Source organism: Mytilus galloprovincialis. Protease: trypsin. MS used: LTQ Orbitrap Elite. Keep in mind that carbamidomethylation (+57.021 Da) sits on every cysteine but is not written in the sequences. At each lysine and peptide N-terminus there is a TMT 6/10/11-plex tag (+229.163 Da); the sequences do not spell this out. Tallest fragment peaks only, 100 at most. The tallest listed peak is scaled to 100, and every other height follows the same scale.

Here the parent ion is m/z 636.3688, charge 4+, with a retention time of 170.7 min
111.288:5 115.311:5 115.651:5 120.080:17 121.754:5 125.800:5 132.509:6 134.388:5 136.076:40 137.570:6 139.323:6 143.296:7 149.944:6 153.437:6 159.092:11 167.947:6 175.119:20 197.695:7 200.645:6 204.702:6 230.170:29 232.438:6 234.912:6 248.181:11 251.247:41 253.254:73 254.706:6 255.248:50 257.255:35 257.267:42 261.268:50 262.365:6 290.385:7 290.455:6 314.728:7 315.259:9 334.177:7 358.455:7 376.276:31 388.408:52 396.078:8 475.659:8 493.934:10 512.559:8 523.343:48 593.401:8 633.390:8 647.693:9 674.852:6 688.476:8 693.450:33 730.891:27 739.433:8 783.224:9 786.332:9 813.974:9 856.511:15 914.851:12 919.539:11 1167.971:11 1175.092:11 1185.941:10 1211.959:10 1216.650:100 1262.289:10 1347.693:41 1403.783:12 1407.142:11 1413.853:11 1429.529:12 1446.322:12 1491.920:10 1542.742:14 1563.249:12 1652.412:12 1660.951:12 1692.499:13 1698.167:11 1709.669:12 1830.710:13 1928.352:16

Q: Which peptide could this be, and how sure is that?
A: TKPSNDDMLIIYGLFK
How sure: 99%

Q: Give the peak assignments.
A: {"120.080": "Imm-F", "136.076": "Imm-Y", "230.170": "cleaved tag", "334.177": "IYG internal", "376.276": "y1", "523.343": "y2", "688.476": "b2", "693.450": "y4", "730.891": "b9++", "856.511": "y5", "1216.650": "b7", "1347.693": "b8"}

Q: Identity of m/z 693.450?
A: m/z 693.450 = y4; the last 4 residues (GLFK), charge 1+.

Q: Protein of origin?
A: Diazepam-binding inhibitor (GABA receptor modulator, acyl-CoA-binding protein) (MGAL_10B017802, A0A8B6GG94), residues 17 to 32.